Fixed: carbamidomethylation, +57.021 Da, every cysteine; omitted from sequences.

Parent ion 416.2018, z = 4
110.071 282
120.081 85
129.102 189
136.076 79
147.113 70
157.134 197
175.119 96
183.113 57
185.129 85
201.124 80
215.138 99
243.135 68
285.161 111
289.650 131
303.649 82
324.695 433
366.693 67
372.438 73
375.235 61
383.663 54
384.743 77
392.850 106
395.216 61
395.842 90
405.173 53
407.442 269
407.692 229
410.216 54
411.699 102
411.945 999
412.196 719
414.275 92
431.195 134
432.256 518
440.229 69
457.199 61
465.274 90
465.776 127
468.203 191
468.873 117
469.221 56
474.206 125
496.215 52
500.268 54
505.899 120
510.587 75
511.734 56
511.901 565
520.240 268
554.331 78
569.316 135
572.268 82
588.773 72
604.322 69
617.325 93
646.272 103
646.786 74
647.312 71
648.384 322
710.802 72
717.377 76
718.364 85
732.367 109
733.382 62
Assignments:
175.12,y1
375.24,y3
432.26,y4
569.32,y5
285.16,y5^2
366.69,y6^2
440.23,y7^2
520.24,y8^2
588.77,y9^2
392.85,y9^3
431.20,y10^3
710.80,y11^2
474.21,y11^3
511.90,y12^3
511.73,y8-17^2
303.65,b5-17^2
383.66,b6-17^2
457.20,b7-17^2
411.70,precursor-18^4
411.95,precursor-17^4
183.11,internal-TV-18
201.12,internal-TV
215.14,internal-LE-28
243.14,internal-LE
110.07,immonium H
120.08,immonium F
136.08,immonium Y
412.20,precursor-17^4 13C
Possible peptides:
- KLEDHCFYHGTVR (0.99)
Modifications: only the fixed ones
Theoretical neutral mass: 1660.7780 Da
Share of listed intensity explained: 55%
Bond coverage: 11 of 12
Observed mass: 1660.778 Da

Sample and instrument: Conditions of this sample: run type: standard. Fragmentation technique: HCD. Origin: chemical peptide synthesis.